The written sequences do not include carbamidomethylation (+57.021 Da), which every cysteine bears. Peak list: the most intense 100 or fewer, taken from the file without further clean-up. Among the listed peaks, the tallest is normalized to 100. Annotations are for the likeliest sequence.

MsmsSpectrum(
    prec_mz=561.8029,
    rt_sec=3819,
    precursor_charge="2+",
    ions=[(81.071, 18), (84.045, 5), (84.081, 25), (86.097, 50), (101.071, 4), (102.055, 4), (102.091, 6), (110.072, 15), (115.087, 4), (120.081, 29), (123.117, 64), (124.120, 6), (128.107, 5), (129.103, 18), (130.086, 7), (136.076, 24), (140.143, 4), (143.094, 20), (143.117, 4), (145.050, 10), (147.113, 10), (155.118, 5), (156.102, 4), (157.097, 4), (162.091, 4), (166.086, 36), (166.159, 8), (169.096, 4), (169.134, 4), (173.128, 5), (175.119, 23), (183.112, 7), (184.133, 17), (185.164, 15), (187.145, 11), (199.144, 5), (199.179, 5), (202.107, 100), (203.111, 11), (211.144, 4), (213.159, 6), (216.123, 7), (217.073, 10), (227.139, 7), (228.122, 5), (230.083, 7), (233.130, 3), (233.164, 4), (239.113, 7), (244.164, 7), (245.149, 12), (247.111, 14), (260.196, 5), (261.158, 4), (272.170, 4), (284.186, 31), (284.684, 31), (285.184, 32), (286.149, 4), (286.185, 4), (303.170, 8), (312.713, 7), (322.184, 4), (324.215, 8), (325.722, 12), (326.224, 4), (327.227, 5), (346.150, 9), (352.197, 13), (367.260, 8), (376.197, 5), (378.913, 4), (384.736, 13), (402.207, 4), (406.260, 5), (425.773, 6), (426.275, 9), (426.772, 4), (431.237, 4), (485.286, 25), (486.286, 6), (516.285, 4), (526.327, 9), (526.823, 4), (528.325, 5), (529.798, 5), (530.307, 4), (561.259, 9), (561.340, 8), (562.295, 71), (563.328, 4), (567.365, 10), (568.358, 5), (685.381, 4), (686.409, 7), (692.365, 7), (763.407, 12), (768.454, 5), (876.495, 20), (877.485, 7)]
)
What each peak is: 175.12 y1 +R, 322.18 y2 +F, 692.37 y5 +EQL, 763.41 y6 +A, 876.50 y7 +L, 247.11 b2 +VM[+15.9949], 431.24 b4 +LA, 183.11 b2-CH4SO, 84.05 immonium E-H2O, 86.10 immonium L/I, 101.07 immonium Q, 102.06 immonium E, 120.08 immonium F
Rank 1: VM[+15.9949]LAEQLFR - high, 98%
Modifications: oxidation on M2; Chemical formula: C50H83N13O14S; Calculated mass: 1121.5903 Da; Precursor mass error: +0.8 ppm; Matched intensity: 16%; Bond coverage: 5 of 8; Protein: Interferon-induced helicase C domain-containing protein 1 (Ifih1, Q8R5F7); Location: 367-375; Neutral mass: 1121.591 Da; Order not fixed by the main ion series: V1-M2, E5-L7

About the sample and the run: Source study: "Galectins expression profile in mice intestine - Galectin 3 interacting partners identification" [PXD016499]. Taxon: Mus musculus. The sample: strain: C57BL/6; material: jejunum enterocytes. Enzymatic digestion was performed using trypsin. Dissociation method: HCD.